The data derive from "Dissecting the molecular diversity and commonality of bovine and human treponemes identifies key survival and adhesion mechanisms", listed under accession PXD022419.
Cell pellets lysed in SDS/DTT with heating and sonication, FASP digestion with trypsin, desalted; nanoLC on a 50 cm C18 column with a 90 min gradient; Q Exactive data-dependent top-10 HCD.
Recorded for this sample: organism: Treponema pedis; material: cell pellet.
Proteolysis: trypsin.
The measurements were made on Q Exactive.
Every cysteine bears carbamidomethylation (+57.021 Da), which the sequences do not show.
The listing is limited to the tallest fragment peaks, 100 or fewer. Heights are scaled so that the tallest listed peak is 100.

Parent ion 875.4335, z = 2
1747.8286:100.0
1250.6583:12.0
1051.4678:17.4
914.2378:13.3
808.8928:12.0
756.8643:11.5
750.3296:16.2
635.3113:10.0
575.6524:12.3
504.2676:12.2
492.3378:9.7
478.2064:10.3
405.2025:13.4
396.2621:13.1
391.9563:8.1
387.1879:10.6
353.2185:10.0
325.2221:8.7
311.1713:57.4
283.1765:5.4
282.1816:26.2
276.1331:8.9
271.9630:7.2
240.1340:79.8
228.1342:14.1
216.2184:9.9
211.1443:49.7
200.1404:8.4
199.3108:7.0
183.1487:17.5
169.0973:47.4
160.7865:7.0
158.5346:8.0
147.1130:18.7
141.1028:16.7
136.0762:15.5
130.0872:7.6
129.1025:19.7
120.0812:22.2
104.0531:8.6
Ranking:
- LPAAAFQMAVDMVEEK, probability 99%
Molecular formula: C77H124N18O24S2
Source protein: Pyruvate, phosphate dikinase (ppdK, S6A7V9)
Measured neutral mass: 1748.852 Da
Order not shown by the fragments: L1-P2, A5-V10
Annotated peaks:
- y1, 147.1130
- y3, 405.2025
- y4, 504.2676
- y5, 635.3113
- y6, 750.3296
- b2, 211.1443
- b3, 282.1816
- b4, 353.2185
- y1-H2O, 129.1025
- y1-NH3, 130.0872
- y3-H2O, 387.1879
- a2, 183.1487
- a4, 325.2221
- PAA internal, 240.1340
- PAAA internal, 311.1713
- Imm-M, 104.0531
- Imm-F, 120.0812